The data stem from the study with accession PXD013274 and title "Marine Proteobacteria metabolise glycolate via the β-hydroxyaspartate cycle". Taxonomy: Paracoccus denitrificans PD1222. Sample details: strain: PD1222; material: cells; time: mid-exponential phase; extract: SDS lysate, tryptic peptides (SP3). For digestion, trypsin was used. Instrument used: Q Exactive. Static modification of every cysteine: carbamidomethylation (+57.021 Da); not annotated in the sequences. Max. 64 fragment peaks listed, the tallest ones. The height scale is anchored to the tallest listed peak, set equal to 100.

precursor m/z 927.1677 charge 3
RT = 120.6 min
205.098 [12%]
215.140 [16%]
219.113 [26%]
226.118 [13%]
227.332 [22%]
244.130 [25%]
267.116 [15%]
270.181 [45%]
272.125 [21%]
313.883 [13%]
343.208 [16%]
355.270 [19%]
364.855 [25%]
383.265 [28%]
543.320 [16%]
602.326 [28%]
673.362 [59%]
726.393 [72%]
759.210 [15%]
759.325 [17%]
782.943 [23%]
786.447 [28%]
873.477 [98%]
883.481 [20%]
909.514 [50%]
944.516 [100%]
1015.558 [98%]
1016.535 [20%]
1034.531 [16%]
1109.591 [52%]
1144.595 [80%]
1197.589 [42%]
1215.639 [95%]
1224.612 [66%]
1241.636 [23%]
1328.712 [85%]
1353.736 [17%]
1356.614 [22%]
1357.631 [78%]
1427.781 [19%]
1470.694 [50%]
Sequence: SVRPLLQDAEDKVLAEAASIAAEQVR (0.99)
Modifications: none
Theoretical neutral mass: 2778.4876 Da
Error: -2.3 ppm
Share of listed intensity explained: 64%
Backbone bonds with an ion: 14 of 25
Taxon: Paracoccus denitrificans
Neutral mass: 2778.481 Da
Order not shown by the fragments: S1-R3, P4-D8, A9-E10, A22-R26
Fragment annotation: 602.326 (y5), 673.362 (y6 +A), 786.447 (y7 +I), 873.477 (y8 +S), 944.516 (y9 +A), 1015.558 (y10 +A), 1144.595 (y11 +E), 1215.639 (y12 +A), 1328.712 (y13 +L), 1427.781 (y14 +V), 343.208 (b3 +SVR), 909.514 (b8), 1109.591 (b10 +AE), 1224.612 (b11 +D), 726.393 (b13++ +KV), 782.943 (b14++ +L), 244.130 (internal DK), 272.125 (internal AEA)